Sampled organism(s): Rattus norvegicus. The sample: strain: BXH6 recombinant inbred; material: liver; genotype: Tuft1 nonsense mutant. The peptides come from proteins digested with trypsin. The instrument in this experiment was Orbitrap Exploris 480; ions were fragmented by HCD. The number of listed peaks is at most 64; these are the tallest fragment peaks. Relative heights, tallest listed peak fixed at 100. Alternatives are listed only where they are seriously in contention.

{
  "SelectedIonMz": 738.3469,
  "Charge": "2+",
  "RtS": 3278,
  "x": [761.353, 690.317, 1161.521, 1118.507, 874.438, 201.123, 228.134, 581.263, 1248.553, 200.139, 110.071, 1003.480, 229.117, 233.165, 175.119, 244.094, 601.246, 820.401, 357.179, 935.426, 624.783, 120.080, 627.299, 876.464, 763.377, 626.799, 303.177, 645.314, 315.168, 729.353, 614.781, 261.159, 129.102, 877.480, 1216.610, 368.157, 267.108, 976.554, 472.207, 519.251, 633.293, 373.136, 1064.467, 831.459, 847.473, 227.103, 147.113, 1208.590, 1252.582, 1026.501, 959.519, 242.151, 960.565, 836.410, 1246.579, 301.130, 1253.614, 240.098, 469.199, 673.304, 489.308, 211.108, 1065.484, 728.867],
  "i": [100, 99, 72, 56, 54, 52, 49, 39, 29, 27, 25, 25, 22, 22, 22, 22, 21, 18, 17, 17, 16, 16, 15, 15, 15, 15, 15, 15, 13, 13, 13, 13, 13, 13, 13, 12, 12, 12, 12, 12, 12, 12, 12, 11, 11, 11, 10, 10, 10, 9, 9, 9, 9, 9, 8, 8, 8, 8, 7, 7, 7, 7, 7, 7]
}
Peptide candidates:
* NLSPEDGGSIEAMR - 99%
Modified residues: none | Monoisotopic mass: 1474.6722 Da | Precursor error: +4.8 ppm | Intensity explained: 26% | Bonds covered: 7 of 13 | Protein's organism: Rattus norvegicus | Order not shown by the fragments: N1-L2, G8-M13
Assignments: 175.119 y_1, 763.377 y_7, 820.401 y_8, 935.426 y_9, 1064.467 y_10, 1161.521 y_11, 581.263 y_11(2+), 1248.553 y_12, 624.783 y_12(2+), 228.134 b_2, 315.168 b_3, 211.108 b_2-NH3, 200.139 a_2
Looks chimeric with: DLQDELAGNSEQR (2+, m/z 737.84): 229.117 b_2, 303.177 y_2, 357.179 b_3, 472.207 b_4, 519.251 y_4, 601.246 b_5, 633.293 y_5, 690.317 y_6, 761.353 y_7, 874.438 y_8, 1003.480 y_9, 1118.507 y_10